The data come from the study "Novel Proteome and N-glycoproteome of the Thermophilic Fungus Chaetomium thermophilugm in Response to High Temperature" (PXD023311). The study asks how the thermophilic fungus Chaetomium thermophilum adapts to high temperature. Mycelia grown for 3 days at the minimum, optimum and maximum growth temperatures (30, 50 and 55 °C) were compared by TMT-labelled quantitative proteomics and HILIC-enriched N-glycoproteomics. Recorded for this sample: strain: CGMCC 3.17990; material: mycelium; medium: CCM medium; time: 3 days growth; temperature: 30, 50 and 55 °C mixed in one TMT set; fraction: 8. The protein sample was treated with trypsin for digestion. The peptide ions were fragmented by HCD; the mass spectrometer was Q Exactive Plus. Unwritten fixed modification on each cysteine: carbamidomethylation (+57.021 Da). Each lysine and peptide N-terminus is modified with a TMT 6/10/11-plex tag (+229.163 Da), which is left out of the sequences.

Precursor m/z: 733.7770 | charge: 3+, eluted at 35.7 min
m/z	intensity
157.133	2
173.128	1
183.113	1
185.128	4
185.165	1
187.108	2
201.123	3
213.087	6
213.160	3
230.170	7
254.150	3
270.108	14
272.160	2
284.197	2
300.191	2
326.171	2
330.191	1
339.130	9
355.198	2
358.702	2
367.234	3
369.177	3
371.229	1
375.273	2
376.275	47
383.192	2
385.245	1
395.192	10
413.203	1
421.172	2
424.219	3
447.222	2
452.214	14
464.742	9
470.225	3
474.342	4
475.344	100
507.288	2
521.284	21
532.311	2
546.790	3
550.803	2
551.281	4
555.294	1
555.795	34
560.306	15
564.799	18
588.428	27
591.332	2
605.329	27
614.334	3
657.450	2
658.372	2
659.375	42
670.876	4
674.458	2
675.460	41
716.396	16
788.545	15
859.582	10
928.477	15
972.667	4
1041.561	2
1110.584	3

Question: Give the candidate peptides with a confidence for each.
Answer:
  GCIVGPDLSVLALSIVK (99%)

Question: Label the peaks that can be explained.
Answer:
475.34	y2+
376.28	y1+
659.38	b4+
675.46	y4+
588.43	y3+
716.40	b5+
560.31	b3+
788.55	y5+
928.48	b7+
270.11	GPD internal
859.58	y6+
230.17	tag ion
213.09	PD internal
185.13	LA internal
972.67	y7+
367.23	IVGP internal
201.12	LS internal
254.15	VGP internal
213.16	IV internal
1110.58	b9-H2O+
369.18	VGPD internal
383.19	GPDL internal
157.13	LA-CO internal
1041.56	b8+
300.19	LSV internal
447.22	b2+
326.17	PDL internal
657.45	y4-H2O+
532.31	a3+
272.16	ALS internal
284.20	VLA internal
187.11	SV internal
183.11	LS-H2O internal
173.13	LS-CO internal
185.17	IV-CO internal
385.25	LALS internal
413.20	PDLS internal
371.23	SVLA internal

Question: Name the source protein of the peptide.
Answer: 40S ribosomal protein S6 (CTHT_0005340, G0RY43, Chaetomium thermophilum), residues 99 to 115.

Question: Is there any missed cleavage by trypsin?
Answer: Missed cleavages: none.

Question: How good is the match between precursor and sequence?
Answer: The theoretical value, m/z 733.7777, yields a relative error of -1.0 ppm.

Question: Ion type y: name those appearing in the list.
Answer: y1, y2, y3, y4, y5, y6 and y7.